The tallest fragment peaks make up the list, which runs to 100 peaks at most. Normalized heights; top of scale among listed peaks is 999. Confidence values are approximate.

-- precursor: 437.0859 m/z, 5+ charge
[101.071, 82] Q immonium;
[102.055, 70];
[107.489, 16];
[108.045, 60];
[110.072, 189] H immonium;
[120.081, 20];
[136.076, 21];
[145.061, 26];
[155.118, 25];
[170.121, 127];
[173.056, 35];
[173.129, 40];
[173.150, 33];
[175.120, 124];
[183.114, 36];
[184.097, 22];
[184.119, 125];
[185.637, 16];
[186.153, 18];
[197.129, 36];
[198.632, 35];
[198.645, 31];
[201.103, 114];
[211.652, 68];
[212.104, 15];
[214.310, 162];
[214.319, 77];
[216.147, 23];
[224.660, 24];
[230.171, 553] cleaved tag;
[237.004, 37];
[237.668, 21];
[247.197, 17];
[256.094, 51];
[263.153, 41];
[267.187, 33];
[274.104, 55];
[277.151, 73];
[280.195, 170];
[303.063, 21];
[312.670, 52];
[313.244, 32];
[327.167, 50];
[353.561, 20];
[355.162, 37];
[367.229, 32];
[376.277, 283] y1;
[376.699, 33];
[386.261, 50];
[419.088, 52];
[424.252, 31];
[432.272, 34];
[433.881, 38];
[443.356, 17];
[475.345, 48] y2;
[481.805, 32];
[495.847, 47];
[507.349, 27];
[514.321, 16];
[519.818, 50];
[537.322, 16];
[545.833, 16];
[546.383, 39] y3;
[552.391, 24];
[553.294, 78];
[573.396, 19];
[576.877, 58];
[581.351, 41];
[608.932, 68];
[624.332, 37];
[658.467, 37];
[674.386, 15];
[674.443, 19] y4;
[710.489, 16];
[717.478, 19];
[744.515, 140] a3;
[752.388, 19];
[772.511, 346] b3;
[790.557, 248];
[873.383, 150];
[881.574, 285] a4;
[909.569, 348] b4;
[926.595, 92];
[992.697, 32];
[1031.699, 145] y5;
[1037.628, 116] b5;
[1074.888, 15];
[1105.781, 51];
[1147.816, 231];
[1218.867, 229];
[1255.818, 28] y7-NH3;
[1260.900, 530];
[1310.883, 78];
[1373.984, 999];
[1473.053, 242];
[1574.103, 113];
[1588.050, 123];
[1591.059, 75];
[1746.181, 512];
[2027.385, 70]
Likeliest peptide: (+229.16)-ANK(+229.16)HQIK(+229.16)QAVK(+229.16) [firm, 99%]
Formula: C87[13C]16H177N23[15N]4O23; Backbone bonds with an ion: 8 of 10; Protein match: Large ribosomal subunit protein uL23 (RPL23A, P62750); Species: Homo sapiens; Stretches of unproven order: A1-K3

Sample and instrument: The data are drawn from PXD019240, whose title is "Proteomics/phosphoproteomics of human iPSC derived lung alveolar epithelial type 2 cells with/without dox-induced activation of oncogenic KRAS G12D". The sample was obtained from Homo sapiens. Experimental condition: strain: iPSC line with NKX2-1 GFP and SFTPC tdTomato reporters; material: iPSC-derived alveolar epithelial type 2 cells; genotype: doxycycline-inducible KRAS G12D in AAVS1; extract: whole proteome; tmt mix: doxycycline vs vehicle. enzyme=trypsin. Tandem mass spectra were obtained on Q Exactive HF-X. Note that fragments of known charge are reported as if singly charged.